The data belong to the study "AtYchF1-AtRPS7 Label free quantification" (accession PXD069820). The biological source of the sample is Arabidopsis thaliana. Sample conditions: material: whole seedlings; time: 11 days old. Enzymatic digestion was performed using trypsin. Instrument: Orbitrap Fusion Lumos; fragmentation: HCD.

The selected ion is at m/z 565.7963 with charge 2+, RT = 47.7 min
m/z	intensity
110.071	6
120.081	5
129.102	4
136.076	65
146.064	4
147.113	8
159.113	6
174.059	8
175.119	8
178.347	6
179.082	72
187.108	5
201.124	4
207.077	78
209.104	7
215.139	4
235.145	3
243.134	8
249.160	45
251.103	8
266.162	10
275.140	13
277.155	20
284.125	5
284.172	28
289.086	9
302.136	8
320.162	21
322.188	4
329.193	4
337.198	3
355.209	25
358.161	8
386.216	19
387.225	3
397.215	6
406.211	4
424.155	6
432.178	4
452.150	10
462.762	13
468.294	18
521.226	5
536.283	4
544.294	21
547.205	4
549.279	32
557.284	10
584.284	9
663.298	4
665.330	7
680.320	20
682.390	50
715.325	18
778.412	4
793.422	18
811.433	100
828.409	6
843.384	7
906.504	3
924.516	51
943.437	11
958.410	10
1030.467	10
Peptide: [Carbamyl]-YLEDVIAHK (confidence 0.75)
Observed mass: 1129.578 Da
Marked peaks: 147.113 = y1 +K, 284.172 = y2 +H, 355.209 = y3 +A, 468.294 = y4 +I, 682.390 = y6 +DV, 811.433 = y7 +E, 924.516 = y8 +L, 462.762 = y8 2+, 207.077 = b1 +[Carbamyl]-Y, 320.162 = b2 +L, 663.298 = b5 +EDV, 129.102 = y1-H2O, 266.162 = y2-H2O, 337.198 = y3-H2O, 793.422 = y7-H2O, 397.215 = y7-H2O 2+, 906.504 = y8-H2O, 179.082 = a1, 557.284 = p-NH3 2+, 209.104 = int AH, 215.139 = int LE-CO, 243.134 = int LE, 322.188 = int IAH, 358.161 = int LED, 110.071 = immonium H, 136.076 = immonium Y